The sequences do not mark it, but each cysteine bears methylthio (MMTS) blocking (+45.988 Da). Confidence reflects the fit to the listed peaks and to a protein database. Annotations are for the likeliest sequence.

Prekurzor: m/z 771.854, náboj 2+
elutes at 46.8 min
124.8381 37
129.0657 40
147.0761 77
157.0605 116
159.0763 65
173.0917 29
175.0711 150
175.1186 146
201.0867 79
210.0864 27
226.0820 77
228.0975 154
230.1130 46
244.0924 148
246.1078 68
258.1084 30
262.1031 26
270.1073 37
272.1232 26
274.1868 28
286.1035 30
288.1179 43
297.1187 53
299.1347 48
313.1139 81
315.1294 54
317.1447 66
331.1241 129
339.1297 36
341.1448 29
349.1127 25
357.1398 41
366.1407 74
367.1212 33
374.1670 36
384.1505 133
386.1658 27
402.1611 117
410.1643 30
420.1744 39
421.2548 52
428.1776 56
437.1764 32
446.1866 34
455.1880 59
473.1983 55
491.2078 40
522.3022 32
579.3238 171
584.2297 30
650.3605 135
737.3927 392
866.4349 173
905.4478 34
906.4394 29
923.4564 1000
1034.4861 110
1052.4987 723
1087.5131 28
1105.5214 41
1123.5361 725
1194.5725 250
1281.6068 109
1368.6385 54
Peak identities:
* 175.12 = y(1)
* 274.19 = y(2)
* 421.25 = y(3)
* 522.30 = y(4)
* 579.32 = y(5)
* 650.36 = y(6)
* 737.39 = y(7)
* 866.43 = y(8)
* 923.46 = y(9)
* 1052.50 = y(10)
* 1123.54 = y(11)
* 1194.57 = y(12)
* 1281.61 = y(13)
* 1368.64 = y(14)
* 175.07 = b(2)
* 262.10 = b(3)
* 420.17 = b(5)
* 491.21 = b(6)
* 905.45 = y(9)-H2O
* 1034.49 = y(10)-H2O
* 1105.52 = y(11)-H2O
* 157.06 = b(2)-H2O
* 244.09 = b(3)-H2O
* 331.12 = b(4)-H2O
* 402.16 = b(5)-H2O
* 473.20 = b(6)-H2O
* 147.08 = a(2)
* 129.07 = int. AG
* 159.08 = int. SA
* 173.09 = int. AE-CO
* 201.09 = int. AE
* 228.10 = int. SSA-H2O
* 230.11 = int. SAA
* 246.11 = int. SSA
* 258.11 = int. AEG
* 270.11 = int. ESA-H2O
* 272.12 = int. AAE
* 288.12 = int. ESA
* 317.14 = int. SSAA
Putative IDs:
#1 SSSSAAEGESAGTFVR (0.99)
Mods: none | Calculated mass: 1541.6958 Da | Residues the ladder does not order: none

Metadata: Source organism: Marchantia polymorpha. Peptides were produced with trypsin as the protease. For these measurements the instrument was Orbitrap Exploris 480 and fragmentation was done by HCD.